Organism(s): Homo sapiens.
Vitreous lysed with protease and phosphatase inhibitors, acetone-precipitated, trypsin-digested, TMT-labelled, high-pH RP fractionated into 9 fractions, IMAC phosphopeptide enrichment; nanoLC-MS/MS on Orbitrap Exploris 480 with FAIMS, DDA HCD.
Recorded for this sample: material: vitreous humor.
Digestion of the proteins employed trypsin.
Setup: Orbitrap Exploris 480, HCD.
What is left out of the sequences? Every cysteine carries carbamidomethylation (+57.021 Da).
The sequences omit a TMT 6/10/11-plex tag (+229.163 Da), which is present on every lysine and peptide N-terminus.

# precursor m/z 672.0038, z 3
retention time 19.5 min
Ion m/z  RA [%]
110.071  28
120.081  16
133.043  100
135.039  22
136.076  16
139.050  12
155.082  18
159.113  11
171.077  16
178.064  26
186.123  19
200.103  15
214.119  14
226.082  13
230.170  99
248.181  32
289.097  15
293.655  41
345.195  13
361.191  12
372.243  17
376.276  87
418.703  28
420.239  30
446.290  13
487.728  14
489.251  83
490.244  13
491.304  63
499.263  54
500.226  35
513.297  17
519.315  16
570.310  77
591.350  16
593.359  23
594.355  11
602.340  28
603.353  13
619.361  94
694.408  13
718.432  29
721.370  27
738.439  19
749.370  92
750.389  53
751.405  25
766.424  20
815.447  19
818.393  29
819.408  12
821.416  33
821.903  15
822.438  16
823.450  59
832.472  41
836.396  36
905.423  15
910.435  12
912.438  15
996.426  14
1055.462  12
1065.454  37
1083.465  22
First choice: DSGPYSCSVNVQDK
Assignment confidence: 99%
Modified residues: only the fixed ones; Chemical formula: C79[13C]8H138N20[15N]2O30S; Bond coverage: 11 of 13; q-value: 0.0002; Order taken from the database: S2-G3, P4-Y5
Identified fragments: {"133.043": "immonium C(cam)", "136.076": "immonium Y", "230.170": "tag ion", "345.195": "b1", "376.276": "y1", "489.251": "b3", "491.304": "y2", "602.340": "y3-NH3", "619.361": "y3", "718.432": "y4", "721.370": "a5", "749.370": "b5", "815.447": "y5-NH3", "818.393": "b6-H2O", "832.472": "y5", "836.396": "b6", "996.426": "b7", "1055.462": "a8", "1065.454": "b8-H2O", "1083.465": "b8"}